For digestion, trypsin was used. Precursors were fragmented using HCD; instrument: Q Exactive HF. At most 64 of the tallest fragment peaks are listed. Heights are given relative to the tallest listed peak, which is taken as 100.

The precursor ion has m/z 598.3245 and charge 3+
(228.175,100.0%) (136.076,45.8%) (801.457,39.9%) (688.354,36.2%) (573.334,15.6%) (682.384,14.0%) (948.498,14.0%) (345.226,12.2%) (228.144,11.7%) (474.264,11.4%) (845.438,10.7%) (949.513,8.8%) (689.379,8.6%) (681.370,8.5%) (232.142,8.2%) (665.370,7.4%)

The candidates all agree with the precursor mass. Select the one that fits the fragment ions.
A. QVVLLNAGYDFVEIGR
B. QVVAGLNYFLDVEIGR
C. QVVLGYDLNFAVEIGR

B, which is QVVAGLNYFLDVEIGR. Matched b and y ions stand at 4 for A, 9 for B and 4 for C.

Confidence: 99%
Peak assignments:
imm(Y)	136.076
y(7)	801.457
y(6)	688.354
y(5)	573.334
b(7)	682.384
y(8)	948.498
y(3)	345.226
y(4)	474.264
b(8)	845.438
y(2)	232.142
b(7)-17	665.370